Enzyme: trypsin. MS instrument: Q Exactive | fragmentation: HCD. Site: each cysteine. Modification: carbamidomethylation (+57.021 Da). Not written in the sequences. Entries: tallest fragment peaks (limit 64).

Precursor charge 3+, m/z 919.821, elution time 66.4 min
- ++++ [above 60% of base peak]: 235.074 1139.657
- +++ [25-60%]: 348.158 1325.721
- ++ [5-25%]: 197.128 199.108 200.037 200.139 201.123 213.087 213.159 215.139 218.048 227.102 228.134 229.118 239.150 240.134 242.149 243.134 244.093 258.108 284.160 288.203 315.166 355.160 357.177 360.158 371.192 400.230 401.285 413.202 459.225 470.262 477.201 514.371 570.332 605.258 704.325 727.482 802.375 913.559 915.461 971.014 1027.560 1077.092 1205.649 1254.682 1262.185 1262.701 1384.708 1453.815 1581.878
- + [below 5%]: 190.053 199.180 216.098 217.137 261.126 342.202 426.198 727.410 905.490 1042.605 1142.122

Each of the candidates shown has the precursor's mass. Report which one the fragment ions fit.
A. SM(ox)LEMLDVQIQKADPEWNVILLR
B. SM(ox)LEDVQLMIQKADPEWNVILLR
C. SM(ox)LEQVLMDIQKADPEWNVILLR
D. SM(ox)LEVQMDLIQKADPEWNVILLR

SM(ox)LEQVLMDIQKADPEWNVILLR, candidate C. Matched b and y ions per candidate: 18 for A, 18 for B, 24 for C and 20 for D.

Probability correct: 0.99
Fragment ions: int(PE-CO) (199.108), int(KA) (200.139), int(DI-CO) (201.123), int(DP) (213.087), int(VL) (213.159), int(LE-CO) (215.139), int(PE) (227.102), int(QV) (228.134), int(DI) (229.118), b2 (235.074), int(IQ) (242.149), int(LE) (243.134), int(EQ) (258.108), int(M(ox)L) (261.126), b3-CH4SO (284.160), y2 (288.203), int(KAD) (315.166), b3 (348.158), int(EQV) (357.177), int(LMD) (360.158), int(LEQ) (371.192), y3 (401.285), b4-CH4SO (413.202), int(VLMD) (459.225), int(LEQV) (470.262), b4 (477.201), y4 (514.371), y9++ (570.332), b5 (605.258), b6 (704.325), y12++ (727.410), y6 (727.482), y15++ (905.490), y7 (913.559), y16++ (971.014), y17++ (1027.560), y8 (1042.605), y18++ (1077.092), y9 (1139.657), y20++ (1205.649), y10 (1254.682), y21++ (1262.185), y11 (1325.721), y12 (1453.815), y13 (1581.878)